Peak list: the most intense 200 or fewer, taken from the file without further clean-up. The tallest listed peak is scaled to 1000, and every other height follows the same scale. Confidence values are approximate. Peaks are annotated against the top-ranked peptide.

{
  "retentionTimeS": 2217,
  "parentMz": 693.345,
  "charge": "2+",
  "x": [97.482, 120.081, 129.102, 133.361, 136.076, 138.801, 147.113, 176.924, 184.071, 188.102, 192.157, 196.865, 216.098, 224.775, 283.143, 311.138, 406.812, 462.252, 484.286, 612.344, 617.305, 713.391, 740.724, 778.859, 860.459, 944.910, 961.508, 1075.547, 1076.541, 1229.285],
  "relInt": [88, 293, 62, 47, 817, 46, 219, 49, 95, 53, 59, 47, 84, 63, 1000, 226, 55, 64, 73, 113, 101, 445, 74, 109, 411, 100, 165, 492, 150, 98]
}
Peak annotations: a2 283.143; imm Y 136.076; y10 1075.547; y7 713.391; y8 860.459; imm F 120.081; b2 311.138; y1 147.113; y9 961.508; y6 612.344; internal-NT 216.098; y4 484.286; y1-H2O 129.102; internal-NT-CO 188.102
Proposed sequence: YFNTFTGAHSLK
ID confidence: secure
Modified residues: none | Formula: C65H92N16O18 | Explained intensity: 78% | Bonds covered: 7 of 11 | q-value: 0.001 | Precursor neutral mass: 1384.675 Da | Order not shown by the fragments: Y1-F2, G7-A8, H9-L11

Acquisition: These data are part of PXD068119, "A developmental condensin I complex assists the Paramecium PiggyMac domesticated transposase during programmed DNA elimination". This one is from Paramecium tetraurelia. Proteins were cut into peptides with trypsin. Spectrometer: timsTOF Pro 2.